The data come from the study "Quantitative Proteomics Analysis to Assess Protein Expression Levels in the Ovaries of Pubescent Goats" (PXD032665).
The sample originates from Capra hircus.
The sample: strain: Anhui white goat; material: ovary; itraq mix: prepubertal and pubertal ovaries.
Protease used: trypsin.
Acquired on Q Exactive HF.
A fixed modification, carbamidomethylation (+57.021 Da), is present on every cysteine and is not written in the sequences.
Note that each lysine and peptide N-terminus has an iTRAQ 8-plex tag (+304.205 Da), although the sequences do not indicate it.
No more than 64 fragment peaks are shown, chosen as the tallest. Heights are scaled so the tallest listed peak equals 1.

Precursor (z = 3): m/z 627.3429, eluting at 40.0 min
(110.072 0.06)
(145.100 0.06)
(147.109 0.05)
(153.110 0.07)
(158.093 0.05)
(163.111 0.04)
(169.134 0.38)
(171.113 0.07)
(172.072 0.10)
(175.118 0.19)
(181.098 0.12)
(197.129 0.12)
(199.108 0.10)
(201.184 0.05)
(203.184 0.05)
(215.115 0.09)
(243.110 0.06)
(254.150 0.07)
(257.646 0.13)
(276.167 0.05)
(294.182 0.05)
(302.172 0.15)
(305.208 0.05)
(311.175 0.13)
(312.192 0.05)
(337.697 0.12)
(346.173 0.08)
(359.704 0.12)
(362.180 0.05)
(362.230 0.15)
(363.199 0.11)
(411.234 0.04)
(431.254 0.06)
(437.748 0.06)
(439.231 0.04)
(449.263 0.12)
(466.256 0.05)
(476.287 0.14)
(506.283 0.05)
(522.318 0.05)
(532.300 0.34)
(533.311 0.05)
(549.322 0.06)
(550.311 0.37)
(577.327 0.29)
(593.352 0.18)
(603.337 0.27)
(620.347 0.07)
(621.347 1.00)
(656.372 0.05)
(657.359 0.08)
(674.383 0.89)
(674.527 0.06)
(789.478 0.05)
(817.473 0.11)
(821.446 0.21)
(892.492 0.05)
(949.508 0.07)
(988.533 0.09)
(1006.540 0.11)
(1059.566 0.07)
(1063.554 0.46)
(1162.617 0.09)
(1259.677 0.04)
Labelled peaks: b4 at 621.347, y6 at 674.383, y11 at 1063.554, int. PV-CO at 169.134, b3 at 550.311, b3-H2O at 532.300, y5 at 577.327, b4-H2O at 603.337, y7 at 821.446, y1 at 175.118, a4 at 593.352, int. TIS at 302.172, b1 at 362.230, y4 at 476.287, int. PV at 197.129, int. PT-H2O at 181.098, b2 at 449.263, y6++ at 337.697, y10 at 1006.540, y3 at 363.199, b6 at 817.473, int. PT at 199.108, int. GGG at 172.072, y12 at 1162.617, b9 at 988.533, y3-NH3 at 346.173, y6-NH3 at 657.359, int. PVG at 254.150, b10 at 1059.566, int. PT-CO at 171.113, y9 at 949.508, y8-H2O++ at 437.748, int. GGGA at 243.110, b2-H2O at 431.254, y8 at 892.492, int. PTI-H2O at 294.182, y6-H2O at 656.372, a6 at 789.478, y2 at 276.167, a3 at 522.318, y1-NH3 at 158.093, int. PTI at 312.192, y9-H2O++ at 466.256, y13 at 1259.677, y7++ at 411.234, int. PVGGGA at 439.231
Possible sequences:
1. GSTAPVGGGAFPTISTR 99%
PTMs: only the fixed ones
Formula: C75[13C]7H134N23[15N]O26
Calculated monoisotopic mass: 1879.0106 Da
Intensity explained: 86%
Bond coverage: 16 of 16
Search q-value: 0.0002
Stretches of unproven order: none